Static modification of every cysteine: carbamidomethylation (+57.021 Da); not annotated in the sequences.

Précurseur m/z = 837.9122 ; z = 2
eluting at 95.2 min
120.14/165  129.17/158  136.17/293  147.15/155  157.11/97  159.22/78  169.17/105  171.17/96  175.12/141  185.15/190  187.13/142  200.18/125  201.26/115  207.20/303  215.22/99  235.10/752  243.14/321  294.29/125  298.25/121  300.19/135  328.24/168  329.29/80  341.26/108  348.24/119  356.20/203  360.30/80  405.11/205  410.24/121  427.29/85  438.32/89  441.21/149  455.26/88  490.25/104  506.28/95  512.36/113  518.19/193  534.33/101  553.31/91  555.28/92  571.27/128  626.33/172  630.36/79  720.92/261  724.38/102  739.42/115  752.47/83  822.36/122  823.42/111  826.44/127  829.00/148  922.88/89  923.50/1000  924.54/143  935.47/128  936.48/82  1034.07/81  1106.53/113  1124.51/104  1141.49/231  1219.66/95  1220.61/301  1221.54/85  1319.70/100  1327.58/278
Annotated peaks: 120.14 = imm. F, 129.17 = y1-H2O, 147.15 = y1, 207.20 = a2, 235.10 = b2, 294.29 = y2, 348.24 = b3, 405.11 = b4, 441.21 = y3, 506.28 = a5, 512.36 = y4, 534.33 = b5, 571.27 = y9^2, 626.33 = y5, 720.92 = y12^2, 724.38 = a6, 739.42 = y6, 826.44 = y7, 829.00 = prec-H2O^2, 923.50 = y8, 924.54 = y8 iso1, 1124.51 = y9-NH3, 1141.49 = y9, 1327.58 = y11
Interpretation: YALGEW[Dioxidation]PSLNAFFK
Conf.: 90%
Other contenders: none close
Chemical formula: C81H111N17O22 | Theoretical neutral mass: 1673.8090 Da | Precursor error: +0.5 ppm | Bond coverage: 12 of 13 | From protein: Uncharacterized protein (SPN3US_0099, G5DEJ2) | Protein's organism: Salmonella phage | Measured neutral mass: 1673.810 Da

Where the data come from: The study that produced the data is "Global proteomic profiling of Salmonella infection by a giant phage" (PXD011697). In terms of species, the sample is from Salmonella phage SPN3US. Experimental condition: material: cells; medium: M9CA medium with glucose. Proteins were digested with trypsin. The spectra were recorded on Orbitrap Fusion Lumos. MS2 resolution: low (0.5 m/z tolerance).